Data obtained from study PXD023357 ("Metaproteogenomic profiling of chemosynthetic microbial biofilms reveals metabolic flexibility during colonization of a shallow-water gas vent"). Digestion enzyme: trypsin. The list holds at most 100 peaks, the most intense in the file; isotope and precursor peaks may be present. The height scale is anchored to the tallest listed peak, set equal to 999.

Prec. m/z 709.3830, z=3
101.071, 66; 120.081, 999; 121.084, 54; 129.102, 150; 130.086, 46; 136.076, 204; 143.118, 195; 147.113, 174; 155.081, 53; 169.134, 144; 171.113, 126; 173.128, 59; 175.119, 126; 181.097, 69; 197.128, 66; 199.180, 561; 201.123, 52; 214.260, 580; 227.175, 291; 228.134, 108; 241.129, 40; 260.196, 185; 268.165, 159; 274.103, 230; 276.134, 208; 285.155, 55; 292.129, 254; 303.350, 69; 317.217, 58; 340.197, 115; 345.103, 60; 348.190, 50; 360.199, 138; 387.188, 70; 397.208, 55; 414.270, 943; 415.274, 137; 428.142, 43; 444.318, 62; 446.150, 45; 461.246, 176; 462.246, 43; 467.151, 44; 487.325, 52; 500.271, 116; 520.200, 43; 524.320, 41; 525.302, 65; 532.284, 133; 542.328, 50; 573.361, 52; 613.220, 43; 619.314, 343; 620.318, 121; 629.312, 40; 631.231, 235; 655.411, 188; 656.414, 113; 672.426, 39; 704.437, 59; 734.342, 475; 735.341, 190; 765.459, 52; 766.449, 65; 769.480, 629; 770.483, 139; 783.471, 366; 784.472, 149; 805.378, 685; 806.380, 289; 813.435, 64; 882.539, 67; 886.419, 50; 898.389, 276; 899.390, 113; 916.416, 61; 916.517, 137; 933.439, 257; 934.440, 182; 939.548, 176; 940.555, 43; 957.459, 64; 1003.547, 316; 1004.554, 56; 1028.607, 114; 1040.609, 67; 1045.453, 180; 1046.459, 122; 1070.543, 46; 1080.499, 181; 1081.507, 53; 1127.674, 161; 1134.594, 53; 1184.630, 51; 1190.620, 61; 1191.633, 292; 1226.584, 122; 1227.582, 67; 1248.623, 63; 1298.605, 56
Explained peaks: immonium Q = 101.071, y1-H2O = 129.102, y1-NH3 = 130.086, y1 = 147.113, a2 = 199.180, b2 = 227.175, y2 = 260.196, internal-PGL = 268.165, internal-SGE = 274.103, y3 = 317.217, internal-LSGE = 387.188, y4 = 414.270, y4 iso1 = 415.274, b5 = 500.271, y5-NH3 = 525.302, y5 = 542.328, y6 = 655.411, y6 iso1 = 656.414, y7-NH3 = 766.449, y7 = 783.471, y7 iso1 = 784.472, y8 = 882.539, y10 = 1040.609, b12-H2O = 1226.584, b12-H2O iso1 = 1227.582
Possible sequences:
1) ILSGEIEQTDGTVQLQPGLK, very high, 99%
PTMs: none
Chemical formula: C92H156N24O33
Calculated mass: 2125.1267 Da
Precursor mass error: +0.2 ppm
Explained intensity: 29%
Likely co-fragmented peptide: VAGGMSM(+15.99)PVEAILK [z=2] - b2 = 171.113, b3 = 228.134, b4 = 285.155, y4 = 444.318, y5 = 573.361, y6 = 672.426, y7 = 769.480, y8 = 916.517, y9 = 1003.547, b11 = 1046.459, y10 = 1134.594, y12 = 1248.623